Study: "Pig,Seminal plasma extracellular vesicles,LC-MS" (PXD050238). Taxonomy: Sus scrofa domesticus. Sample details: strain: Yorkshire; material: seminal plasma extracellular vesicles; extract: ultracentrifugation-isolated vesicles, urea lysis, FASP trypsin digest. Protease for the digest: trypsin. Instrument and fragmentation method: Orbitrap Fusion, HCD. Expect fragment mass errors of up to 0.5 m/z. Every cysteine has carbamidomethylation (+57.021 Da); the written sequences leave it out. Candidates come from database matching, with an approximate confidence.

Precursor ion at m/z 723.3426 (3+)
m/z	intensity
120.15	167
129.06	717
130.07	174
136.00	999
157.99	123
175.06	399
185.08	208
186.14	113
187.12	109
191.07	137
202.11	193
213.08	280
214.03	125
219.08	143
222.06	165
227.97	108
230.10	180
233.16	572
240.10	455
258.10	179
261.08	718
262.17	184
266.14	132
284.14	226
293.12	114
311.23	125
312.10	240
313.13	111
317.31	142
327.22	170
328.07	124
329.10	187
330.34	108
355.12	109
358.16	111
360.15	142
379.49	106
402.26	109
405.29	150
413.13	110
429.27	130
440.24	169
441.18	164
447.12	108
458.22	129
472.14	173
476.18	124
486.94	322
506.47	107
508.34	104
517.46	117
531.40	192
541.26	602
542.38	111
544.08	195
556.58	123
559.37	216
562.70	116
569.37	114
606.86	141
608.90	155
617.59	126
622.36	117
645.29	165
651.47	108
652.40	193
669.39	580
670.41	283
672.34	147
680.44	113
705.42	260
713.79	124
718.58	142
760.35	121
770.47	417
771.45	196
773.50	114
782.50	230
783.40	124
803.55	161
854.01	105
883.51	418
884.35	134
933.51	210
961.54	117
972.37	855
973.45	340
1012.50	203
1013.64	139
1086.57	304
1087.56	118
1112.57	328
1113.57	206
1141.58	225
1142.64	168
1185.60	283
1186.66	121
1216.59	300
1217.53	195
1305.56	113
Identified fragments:
y1: 175.06
y2: 312.10
y3: 440.24
y4: 541.26
y5: 669.39
y7: 883.51
y8: 1012.50
y9: 1141.58
y11++: 718.58
b2: 258.10
b3: 329.10
b4: 476.18
b2-H2O: 240.10
b3-H2O: 311.23
b4-H2O: 458.22
a6: 705.42
y6 or y12++: 782.50
imm. F: 120.15
imm. Y: 136.00
y4 isotope: 542.38
y5 isotope: 670.41
y7 isotope: 884.35
y8 isotope: 1013.64
y9 isotope: 1142.64
Top hit: EKAFEQMYEETLQTQHR
Confidence: 99%
Mods: none | Intensity explained: 31% | Precursor neutral mass: 2167.006 Da